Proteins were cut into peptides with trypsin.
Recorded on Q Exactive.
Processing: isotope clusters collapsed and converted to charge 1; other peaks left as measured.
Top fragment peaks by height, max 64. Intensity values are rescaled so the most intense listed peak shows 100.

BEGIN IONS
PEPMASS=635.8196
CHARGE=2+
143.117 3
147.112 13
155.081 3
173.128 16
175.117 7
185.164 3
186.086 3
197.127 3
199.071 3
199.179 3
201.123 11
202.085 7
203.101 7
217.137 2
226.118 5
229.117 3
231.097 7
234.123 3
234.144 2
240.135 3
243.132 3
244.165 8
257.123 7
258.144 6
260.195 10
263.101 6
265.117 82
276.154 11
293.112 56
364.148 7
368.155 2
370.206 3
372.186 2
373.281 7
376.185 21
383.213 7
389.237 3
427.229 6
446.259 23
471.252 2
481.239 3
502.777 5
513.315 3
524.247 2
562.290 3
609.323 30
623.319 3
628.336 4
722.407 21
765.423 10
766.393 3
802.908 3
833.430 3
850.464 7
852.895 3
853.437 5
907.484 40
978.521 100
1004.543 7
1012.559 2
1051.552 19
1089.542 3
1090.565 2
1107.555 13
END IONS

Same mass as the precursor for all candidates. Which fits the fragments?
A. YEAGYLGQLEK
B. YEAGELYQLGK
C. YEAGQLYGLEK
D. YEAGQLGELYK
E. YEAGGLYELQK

YEAGQLYGLEK, choice C. Tally of matched b and y ions: 9 for A, 7 for B, 12 for C, 9 for D and 7 for E.

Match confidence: 0.99
What each peak is: 147.112 -> y1, 186.086 -> int(GQ), 243.132 -> int(LE), 257.123 -> int(AGQ), 258.144 -> y2-H2O, 265.117 -> a2, 276.154 -> y2, 293.112 -> b2, 364.148 -> b3, 370.206 -> int(AGQL), 389.237 -> y3, 446.259 -> y4, 609.323 -> y5, 722.407 -> y6, 833.430 -> y7-NH3, 850.464 -> y7, 907.484 -> y8, 978.521 -> y9, 1107.555 -> y10